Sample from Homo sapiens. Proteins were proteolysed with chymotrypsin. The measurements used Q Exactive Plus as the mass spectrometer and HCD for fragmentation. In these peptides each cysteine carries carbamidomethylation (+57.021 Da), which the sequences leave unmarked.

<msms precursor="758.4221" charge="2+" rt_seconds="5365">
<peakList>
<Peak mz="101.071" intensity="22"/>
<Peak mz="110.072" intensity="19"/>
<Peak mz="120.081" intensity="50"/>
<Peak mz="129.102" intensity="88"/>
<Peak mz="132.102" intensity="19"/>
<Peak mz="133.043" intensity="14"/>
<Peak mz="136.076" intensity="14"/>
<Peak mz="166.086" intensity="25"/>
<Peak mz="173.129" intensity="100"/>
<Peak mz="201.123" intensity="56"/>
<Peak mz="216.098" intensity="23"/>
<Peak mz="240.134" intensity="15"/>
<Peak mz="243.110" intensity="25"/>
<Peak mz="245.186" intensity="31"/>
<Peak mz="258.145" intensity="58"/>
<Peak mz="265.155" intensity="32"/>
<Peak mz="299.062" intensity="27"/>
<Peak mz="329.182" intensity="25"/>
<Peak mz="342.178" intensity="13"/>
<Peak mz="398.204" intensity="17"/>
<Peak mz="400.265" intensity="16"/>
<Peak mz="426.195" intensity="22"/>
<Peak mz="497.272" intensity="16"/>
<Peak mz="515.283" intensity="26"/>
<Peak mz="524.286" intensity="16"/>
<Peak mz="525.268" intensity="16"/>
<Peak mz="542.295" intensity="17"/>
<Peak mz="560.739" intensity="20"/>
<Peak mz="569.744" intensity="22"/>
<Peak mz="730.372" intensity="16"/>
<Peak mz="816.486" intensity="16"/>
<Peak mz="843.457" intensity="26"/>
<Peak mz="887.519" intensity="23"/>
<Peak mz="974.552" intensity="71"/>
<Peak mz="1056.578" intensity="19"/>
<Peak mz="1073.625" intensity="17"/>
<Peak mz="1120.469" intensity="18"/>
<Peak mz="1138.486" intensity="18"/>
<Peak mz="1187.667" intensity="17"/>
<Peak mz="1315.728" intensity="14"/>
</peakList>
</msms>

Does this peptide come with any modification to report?
No, nothing to report.

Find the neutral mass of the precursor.
1514.830 Da, found by subtracting 1.00728 from the m/z and multiplying the difference by 2.

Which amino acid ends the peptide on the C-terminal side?
Leucine or isoleucine, i.e. L/I.

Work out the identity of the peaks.
ion	m/z
Imm-Q	101.071
y1	132.102
a2	173.129
b2	201.123
internal SQ	216.098
b3-H2O	240.134
internal GAN	243.110
y2	245.186
b3	258.145
b4	329.182
internal GANV	342.178
b5-NH3	426.195
b6-H2O	524.286
b6-NH3	525.268
b6	542.295
y7	816.486
y8	887.519
y9	974.552
b11	1056.578
y10	1073.625
y11	1187.667
y13	1315.728

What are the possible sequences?
SIGANVSAEKVSQLL
Assignment confidence: 0.99